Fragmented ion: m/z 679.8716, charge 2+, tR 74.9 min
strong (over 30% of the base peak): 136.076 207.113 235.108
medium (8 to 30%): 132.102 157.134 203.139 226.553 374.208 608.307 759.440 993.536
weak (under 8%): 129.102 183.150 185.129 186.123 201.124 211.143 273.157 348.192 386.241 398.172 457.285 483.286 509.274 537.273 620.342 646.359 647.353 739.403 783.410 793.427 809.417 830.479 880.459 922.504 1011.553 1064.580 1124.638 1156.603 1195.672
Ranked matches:
1. YALSGKPLYYAI: almost certain
Elemental formula: C67H99N13O17
Precursor error: +0.3 ppm
Share of listed intensity explained: 78%
Bonds covered: 8 of 11
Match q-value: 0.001
Source protein: ABC-type transport system, periplasmic component/surface lipoprotein (Ferpe_0004, H9U9H4)
Precursor neutral mass: 1357.729 Da
Termini: one end was not made by the enzyme
Peaks accounted for:
132.102  y1
203.139  y2
739.403  y6
1011.553  y9
1124.638  y10
1195.672  y11
235.108  b2
348.192  b3
620.342  b6
830.479  b8
993.536  b9
1156.603  b10
185.129  y2-H2O
207.113  a2
183.150  PL-CO internal
186.123  GK internal
201.124  LS internal
211.143  PL internal
273.157  SGK internal
374.208  PLY internal
386.241  LSGK internal
398.172  YYA internal
537.273  PLYY internal
608.307  PLYYA internal
136.076  Y immonium

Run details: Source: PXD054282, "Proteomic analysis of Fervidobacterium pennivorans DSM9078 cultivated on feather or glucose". Sample source (organism): Fervidobacterium pennivorans DSM 9078. The sample: strain: DSM 9078; genome: CP003260. Protease used: trypsin. Spectra from Orbitrap Exploris 480.